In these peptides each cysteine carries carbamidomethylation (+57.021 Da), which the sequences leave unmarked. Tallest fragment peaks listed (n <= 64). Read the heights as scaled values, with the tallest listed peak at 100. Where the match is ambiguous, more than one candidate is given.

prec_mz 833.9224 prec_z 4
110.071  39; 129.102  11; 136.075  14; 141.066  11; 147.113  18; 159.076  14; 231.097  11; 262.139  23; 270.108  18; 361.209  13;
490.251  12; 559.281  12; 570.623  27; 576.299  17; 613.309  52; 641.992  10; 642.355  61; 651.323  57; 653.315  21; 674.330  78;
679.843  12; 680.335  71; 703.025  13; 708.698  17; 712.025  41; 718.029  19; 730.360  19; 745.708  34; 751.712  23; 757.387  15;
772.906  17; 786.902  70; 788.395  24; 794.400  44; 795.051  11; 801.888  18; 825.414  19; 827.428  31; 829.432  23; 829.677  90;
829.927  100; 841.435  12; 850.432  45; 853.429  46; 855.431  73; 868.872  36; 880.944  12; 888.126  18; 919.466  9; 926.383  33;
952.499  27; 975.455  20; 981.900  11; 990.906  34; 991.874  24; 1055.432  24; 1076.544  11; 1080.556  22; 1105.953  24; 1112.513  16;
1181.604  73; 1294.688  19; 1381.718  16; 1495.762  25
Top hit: RATTEDRNTALETLHQNSITQVSIYEVDK
Confidence: 99%
Modified residues: none | Theoretical neutral mass: 3331.6644 Da | Precursor error: -1.2 ppm | Intensity explained: 50% | Bonds covered: 17 of 28
Fragment matches:
* 110.071 = H immonium
* 129.102 = y1-H2O
* 136.075 = Y immonium
* 147.113 = y1
* 231.097 = int. TE
* 262.139 = y2
* 361.209 = y3
* 490.251 = y4
* 559.281 = b5
* 570.623 = b15+++
* 613.309 = b16+++
* 651.323 = b17+++
* 653.315 = y5
* 679.843 = b12++
* 680.335 = b18+++
* 718.029 = b19+++
* 730.360 = b13++
* 751.712 = b20+++
* 786.902 = b14++
* 794.400 = b21+++
* 827.428 = b22+++
* 853.429 = y7
* 855.431 = b15++
* 880.944 = y15++
* 919.466 = b16++
* 952.499 = y8
* 1076.544 = b19++
* 1080.556 = y9
* 1181.604 = y10
* 1294.688 = y11
* 1381.718 = y12
* 1495.762 = y13
Probable co-eluting peptide: ASETEENGSDSFMHSMDPQLER, charge 3, m/z 833.01; its peaks: b2 159.076, y5 642.355, y6 757.387, y8 975.455, y9 1112.513

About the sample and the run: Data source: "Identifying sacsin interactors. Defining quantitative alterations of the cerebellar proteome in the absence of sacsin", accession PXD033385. Species in the dataset: Homo sapiens and Mus musculus. Recorded for this sample: strain: C57BL/6; material: cerebellum; genotype: Sacs knockout; extract: whole tissue lysate (8 M urea); method: Orbitrap Exploris 480. Protease used: trypsin. The data were collected using HCD fragmentation.